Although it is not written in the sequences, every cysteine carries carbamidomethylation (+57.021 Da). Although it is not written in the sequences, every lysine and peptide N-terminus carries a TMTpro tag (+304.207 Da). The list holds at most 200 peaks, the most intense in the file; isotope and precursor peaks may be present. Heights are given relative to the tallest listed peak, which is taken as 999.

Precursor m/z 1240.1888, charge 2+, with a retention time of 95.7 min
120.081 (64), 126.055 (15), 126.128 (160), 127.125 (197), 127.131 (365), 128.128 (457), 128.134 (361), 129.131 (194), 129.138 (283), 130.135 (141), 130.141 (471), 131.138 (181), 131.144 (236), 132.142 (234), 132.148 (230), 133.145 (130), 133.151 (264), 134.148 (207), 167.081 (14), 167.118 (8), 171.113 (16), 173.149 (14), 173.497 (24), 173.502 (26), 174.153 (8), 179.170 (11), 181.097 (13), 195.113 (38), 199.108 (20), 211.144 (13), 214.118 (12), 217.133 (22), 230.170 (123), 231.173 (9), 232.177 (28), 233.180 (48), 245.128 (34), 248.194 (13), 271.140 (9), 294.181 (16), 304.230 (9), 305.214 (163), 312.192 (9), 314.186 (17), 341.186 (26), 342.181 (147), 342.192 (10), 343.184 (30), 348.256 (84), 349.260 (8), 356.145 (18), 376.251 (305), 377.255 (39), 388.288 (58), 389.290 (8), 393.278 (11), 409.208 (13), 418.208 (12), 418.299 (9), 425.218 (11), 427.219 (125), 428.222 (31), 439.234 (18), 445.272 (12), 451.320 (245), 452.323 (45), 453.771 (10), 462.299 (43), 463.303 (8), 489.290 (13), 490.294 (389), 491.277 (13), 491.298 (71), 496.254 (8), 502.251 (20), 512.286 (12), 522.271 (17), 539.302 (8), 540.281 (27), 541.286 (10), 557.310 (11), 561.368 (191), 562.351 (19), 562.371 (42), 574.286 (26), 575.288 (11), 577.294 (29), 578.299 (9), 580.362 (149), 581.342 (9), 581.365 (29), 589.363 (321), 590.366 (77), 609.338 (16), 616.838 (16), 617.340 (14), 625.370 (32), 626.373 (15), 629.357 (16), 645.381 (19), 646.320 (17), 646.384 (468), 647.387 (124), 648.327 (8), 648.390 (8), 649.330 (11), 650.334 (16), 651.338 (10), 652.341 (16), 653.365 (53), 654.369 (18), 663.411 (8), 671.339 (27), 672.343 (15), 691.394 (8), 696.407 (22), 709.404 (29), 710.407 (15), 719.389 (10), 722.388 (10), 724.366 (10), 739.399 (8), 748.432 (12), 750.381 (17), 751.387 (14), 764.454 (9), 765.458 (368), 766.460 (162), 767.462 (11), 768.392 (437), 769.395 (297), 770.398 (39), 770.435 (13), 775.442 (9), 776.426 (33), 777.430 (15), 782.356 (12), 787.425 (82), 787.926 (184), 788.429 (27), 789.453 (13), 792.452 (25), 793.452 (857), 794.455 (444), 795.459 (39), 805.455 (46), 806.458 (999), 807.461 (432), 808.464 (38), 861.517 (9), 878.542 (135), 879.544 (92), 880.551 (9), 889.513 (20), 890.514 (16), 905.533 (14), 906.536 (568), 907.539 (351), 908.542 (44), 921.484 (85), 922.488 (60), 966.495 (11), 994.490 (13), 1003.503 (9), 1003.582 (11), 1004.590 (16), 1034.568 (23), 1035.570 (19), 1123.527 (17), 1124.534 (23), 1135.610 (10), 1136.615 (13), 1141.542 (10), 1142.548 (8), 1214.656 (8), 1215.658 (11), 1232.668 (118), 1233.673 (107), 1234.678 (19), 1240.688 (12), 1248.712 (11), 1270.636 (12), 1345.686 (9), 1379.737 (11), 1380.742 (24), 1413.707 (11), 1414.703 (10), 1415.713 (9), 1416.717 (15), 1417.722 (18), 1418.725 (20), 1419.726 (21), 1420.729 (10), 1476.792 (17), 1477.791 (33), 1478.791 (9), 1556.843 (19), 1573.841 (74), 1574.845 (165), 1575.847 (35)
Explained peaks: 451.320 y1; 580.362 y2; 709.404 y3; 806.458 y4; 921.484 y5; 1034.568 y6; 1135.610 y7; 1232.668 y8; 616.838 y8++; 1379.737 y9; 1476.792 y10; 1573.841 y11; 787.425 y11++; 376.251 b1; 490.294 b2; 589.363 b3; 646.384 b4; 793.452 b5; 906.536 b6; 1003.582 b7; 562.351 y2-H2O; 691.394 y3-H2O; 1214.656 y8-H2O; 629.357 b4-NH3; 775.442 b5-H2O; 776.426 b5-NH3; 889.513 b6-NH3; 348.256 a1; 462.299 a2; 561.368 a3; 765.458 a5; 878.542 a6; 167.118 internal PP-CO; 171.113 internal PT-CO; 181.097 internal PT-H2O; 195.113 internal PP; 199.108 internal PT; 211.144 internal LP; 214.118 internal NV; 217.133 internal PF-CO; 245.128 internal PF; 271.140 internal NVG; 294.181 internal PTL-H2O; 312.192 internal PTL; 342.181 internal PPF; 356.145 internal PEE; 418.208 internal NVGF; 427.219 internal PTLD; 439.234 internal PPFP; 540.281 internal PPFPT; 653.365 internal PPFPTL; 671.339 internal PFPTLD; 120.081 F immonium; 305.214 tag ion; 126.128 tag reporter; 127.125 tag reporter; 127.131 tag reporter; 128.128 tag reporter; 128.134 tag reporter; 129.131 tag reporter; 129.138 tag reporter; 130.135 tag reporter; 130.141 tag reporter; 131.138 tag reporter; 131.144 tag reporter; 132.142 tag reporter; 132.148 tag reporter; 133.145 tag reporter; 133.151 tag reporter; 134.148 tag reporter; 343.184 internal PPF 13C; 349.260 a1 13C; 377.255 b1 13C; 428.222 internal PTLD 13C; 452.323 y1 13C; 463.303 a2 13C; 491.298 b2 13C; 541.286 internal PPFPT 13C; 562.371 a3 13C; 581.365 y2 13C; 590.366 b3 13C; 617.340 y8++ 13C; 647.387 b4 13C; 648.390 b4 13C2; 654.369 internal PPFPTL 13C; 672.343 internal PFPTLD 13C; 710.407 y3 13C; 766.460 a5 13C; 767.462 a5 13C2; 777.430 b5-NH3 13C; 794.455 b5 13C; 795.459 b5 13C2; 807.461 y4 13C; 808.464 y4 13C2; 879.544 a6 13C; 880.551 a6 13C2; 890.514 b6-NH3 13C; 907.539 b6 13C; 908.542 b6 13C2; 922.488 y5 13C; 1035.570 y6 13C; 1136.615 y7 13C; 1215.658 y8-H2O 13C; 1233.673 y8 13C; 1234.678 y8 13C2
Peptide call: ANVGFLPPFPTLDPEEK, 99%
Molecular formula: C104[13C]14H181N21[15N]4O32 | Calculated mass: 2478.3656 Da | Mass error: -1.0 ppm | Intensity explained: 83% | Protein's organism: Rattus norvegicus | Precursor neutral mass: 2478.363 Da

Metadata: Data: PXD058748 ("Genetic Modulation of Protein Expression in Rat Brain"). Sample origin: Rattus norvegicus. Sample conditions: material: whole brain. Proteins were proteolysed with trypsin. These are HCD spectra acquired on Orbitrap Fusion.